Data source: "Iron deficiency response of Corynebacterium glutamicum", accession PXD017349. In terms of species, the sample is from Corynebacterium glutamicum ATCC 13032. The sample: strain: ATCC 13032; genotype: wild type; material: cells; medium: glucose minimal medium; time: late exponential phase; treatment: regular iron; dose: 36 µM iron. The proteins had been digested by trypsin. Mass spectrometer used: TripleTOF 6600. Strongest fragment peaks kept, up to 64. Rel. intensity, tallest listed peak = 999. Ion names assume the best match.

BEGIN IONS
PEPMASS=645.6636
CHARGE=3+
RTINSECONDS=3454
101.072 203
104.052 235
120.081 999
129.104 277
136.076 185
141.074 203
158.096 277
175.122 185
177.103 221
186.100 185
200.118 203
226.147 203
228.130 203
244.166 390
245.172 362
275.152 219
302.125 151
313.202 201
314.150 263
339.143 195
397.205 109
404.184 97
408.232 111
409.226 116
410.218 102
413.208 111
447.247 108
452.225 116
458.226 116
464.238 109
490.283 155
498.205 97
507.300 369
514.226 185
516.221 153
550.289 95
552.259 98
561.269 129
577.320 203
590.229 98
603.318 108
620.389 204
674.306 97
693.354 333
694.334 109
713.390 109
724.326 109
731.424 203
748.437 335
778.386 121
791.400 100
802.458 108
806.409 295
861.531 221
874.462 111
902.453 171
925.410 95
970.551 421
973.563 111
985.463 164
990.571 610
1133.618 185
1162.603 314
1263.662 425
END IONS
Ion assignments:
507.300 y4
620.389 y5
748.437 y6
861.531 y7
990.571 y8
1162.603 y10
1263.662 y11
314.150 b3
413.208 b4
490.283 y4-17
731.424 y6-17
973.563 y8-17
902.453 y16-17^2
158.096 a2
104.052 immonium M
120.081 immonium F
Possible identities:
1. NAQVMQTGDEIQIGKFR [confident, 99%]
Modified residues: none
Chemical formula: C82H135N25O27S
Calculated monoisotopic mass: 1933.9680 Da
Matched intensity: 38%
Protein match: Oxoglutarate dehydrogenase inhibitor (odhI, Q8NQJ3)
Residues: 118-134
Species: Corynebacterium glutamicum
Precursor neutral mass: 1933.969 Da
Order not fixed by the main ion series: N1-Q3, M5-Q6, G8-D9, G14-R17